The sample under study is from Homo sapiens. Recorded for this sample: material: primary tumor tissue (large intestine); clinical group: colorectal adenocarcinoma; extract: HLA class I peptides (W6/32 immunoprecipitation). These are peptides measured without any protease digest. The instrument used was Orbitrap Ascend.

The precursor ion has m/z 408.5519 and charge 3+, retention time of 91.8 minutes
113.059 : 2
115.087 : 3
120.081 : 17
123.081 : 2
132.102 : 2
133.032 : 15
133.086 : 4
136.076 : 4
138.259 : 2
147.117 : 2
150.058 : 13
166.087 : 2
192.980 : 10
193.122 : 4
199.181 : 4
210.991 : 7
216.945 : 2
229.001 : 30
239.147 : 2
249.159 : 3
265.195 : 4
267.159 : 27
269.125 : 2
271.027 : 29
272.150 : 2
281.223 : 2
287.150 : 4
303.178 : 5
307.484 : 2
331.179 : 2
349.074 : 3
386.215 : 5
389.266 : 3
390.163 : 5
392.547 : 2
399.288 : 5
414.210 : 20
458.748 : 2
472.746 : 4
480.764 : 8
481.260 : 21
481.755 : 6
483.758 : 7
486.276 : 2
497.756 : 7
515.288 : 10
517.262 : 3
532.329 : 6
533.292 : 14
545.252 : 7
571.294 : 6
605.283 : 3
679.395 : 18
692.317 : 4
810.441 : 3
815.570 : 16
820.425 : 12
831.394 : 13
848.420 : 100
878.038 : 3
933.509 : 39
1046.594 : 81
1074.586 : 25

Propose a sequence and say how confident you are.
REQMFRLLM (confidence 0.99)

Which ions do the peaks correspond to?
120.08 F immonium | 150.06 y1 | 269.13 b2-NH3 | 386.22 a3 | 414.21 b3 | 472.75 b7-NH3^2 | 481.26 b7^2 | 532.33 y4 | 545.25 b4 | 679.40 y5 | 692.32 b5 | 810.44 y6 | 820.43 a6 | 831.39 b6-NH3 | 848.42 b6 | 1046.59 a8 | 1074.59 b8

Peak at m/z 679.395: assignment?
What appears at m/z 679.395 is y5, namely the last 5 residues (FRLLM), charge 1+.

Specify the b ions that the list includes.
b3, b4, b5, b6, b7 and b8.

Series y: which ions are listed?
y1, y4, y5 and y6.

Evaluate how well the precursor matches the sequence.
The calculated m/z equals 408.5511; accordingly, the error equals +2.0 ppm.